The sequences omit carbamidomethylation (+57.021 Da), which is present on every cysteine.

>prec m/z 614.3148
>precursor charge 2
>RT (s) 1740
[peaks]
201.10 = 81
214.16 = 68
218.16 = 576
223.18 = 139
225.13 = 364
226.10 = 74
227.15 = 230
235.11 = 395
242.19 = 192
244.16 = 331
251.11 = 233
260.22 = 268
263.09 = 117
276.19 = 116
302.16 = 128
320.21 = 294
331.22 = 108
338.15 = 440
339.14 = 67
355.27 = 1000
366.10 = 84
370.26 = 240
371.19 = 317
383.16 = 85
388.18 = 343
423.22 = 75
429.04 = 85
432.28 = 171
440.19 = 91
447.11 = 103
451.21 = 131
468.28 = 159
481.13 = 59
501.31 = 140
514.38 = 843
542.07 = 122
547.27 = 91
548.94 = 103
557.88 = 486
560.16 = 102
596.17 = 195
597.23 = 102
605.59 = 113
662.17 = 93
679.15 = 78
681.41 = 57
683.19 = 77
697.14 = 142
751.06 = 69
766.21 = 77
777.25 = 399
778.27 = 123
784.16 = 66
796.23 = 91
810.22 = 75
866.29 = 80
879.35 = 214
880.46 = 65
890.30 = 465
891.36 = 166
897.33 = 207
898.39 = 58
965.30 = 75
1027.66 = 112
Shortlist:
  ISHLDDDTIAK (prob. 0.99)
Mods: none; Monoisotopic mass: 1226.6143 Da; Precursor error: +0.6 ppm; Explained intensity: 42%; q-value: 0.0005; Precursor neutral mass: 1226.615 Da; Peptide ends: one end was not made by the enzyme; Order not fixed by the main ion series: A10-K11
Peak labels:
* 218.16 = y2
* 331.22 = y3
* 432.28 = y4
* 547.27 = y5
* 662.17 = y6
* 777.25 = y7
* 890.30 = y8
* 514.38 = y9^2
* 557.88 = y10^2
* 201.10 = b2
* 338.15 = b3
* 451.21 = b4
* 681.41 = b6
* 796.23 = b7
* 897.33 = b8
* 320.21 = b3-H2O
* 879.35 = b8-H2O
* 423.22 = a4
* 880.46 = b8-H2O+i
* 891.36 = y8+i
* 898.39 = b8+i

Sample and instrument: The biological source of the sample is Bacillus subtilis subsp. subtilis NCIB 3610 = ATCC 6051 = DSM 10. Sample details: strain: NCIB 3610; material: pellicle biofilm cells; time: 32 h. Protease used: trypsin. Fragment ions were generated by HCD. The fragment scans are low resolution (about ±0.5 m/z).